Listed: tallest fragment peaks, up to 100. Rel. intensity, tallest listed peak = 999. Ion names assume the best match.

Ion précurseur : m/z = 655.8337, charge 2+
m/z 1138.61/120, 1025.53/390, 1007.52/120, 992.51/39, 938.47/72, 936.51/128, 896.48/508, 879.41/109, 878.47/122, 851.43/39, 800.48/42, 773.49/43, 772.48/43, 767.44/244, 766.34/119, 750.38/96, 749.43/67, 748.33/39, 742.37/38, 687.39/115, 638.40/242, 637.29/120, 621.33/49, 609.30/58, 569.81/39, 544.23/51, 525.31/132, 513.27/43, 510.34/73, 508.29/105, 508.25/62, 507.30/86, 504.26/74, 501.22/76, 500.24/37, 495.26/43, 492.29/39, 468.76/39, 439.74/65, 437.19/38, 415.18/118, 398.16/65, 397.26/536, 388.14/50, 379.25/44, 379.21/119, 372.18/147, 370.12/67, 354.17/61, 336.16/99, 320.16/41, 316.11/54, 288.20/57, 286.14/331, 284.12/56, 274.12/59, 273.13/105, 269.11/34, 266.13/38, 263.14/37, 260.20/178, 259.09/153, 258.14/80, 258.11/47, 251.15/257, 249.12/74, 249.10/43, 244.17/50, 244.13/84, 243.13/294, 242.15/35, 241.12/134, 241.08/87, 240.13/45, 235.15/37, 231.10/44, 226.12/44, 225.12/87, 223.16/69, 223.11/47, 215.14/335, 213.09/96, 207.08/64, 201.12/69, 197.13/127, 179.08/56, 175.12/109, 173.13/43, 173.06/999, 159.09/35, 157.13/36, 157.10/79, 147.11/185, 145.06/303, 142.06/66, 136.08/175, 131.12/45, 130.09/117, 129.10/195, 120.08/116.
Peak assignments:
m/z 147.11: y(1)
m/z 260.20: y(2)
m/z 397.26: y(3)
m/z 525.31: y(4)
m/z 638.40: y(5)
m/z 767.44: y(6)
m/z 896.48: y(7)
m/z 1025.53: y(8)
m/z 513.27: y(8)^2
m/z 1138.61: y(9)
m/z 569.81: y(9)^2
m/z 173.06: b(1)
m/z 286.14: b(2)
m/z 415.18: b(3)
m/z 544.23: b(4)
m/z 129.10: y(1)-18
m/z 130.09: y(1)-17
m/z 379.25: y(3)-18
m/z 507.30: y(4)-18
m/z 508.29: y(4)-17
m/z 749.43: y(6)-18
m/z 878.47: y(7)-18
m/z 439.74: y(7)-18^2
m/z 1007.52: y(8)-18
m/z 504.26: y(8)-18^2
m/z 145.06: a(1)
m/z 258.14: a(2)
m/z 215.14: int. LE-28
m/z 223.16: int. HL-28
m/z 225.12: int. LE-18
m/z 231.10: int. EE-28
m/z 241.08: int. EE-18
m/z 242.15: int. LQ
m/z 243.13: int. LE
m/z 251.15: int. HL
m/z 259.09: int. EE
m/z 266.13: int. QH
m/z 354.17: int. LEE-18
m/z 370.12: int. EEE-18
m/z 372.18: int. LEE
m/z 379.21: int. LQH
m/z 388.14: int. EEE
m/z 492.29: int. LQHL
m/z 500.24: int. EELQ
m/z 501.22: int. LEEE
m/z 508.25: int. ELQH
Match: (carb)-ELEEELQHLK (confidence 99%)
Mods: carbamylation on the N-terminus
Elemental formula: C56H91N15O21
Monoisotopic mass: 1309.6514 Da
Backbone bonds with an ion: 9 of 9
Protein match: TATA element modulatory factor (TMF1, P82094)
Location: 599-608
Taxon: Homo sapiens
Measured neutral mass: 1309.653 Da
Residues the ladder does not order: none

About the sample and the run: Species: Homo sapiens. Conditions of this sample: clinical group: histologically normal; time: adult; material: CD4+ T cells; extract: basic reversed-phase peptide fractionation; method: basic reversed-phase fractionation, LTQ Orbitrap Elite; fraction: 12. Digestion of the proteins employed trypsin. Fragmentation was done with HCD.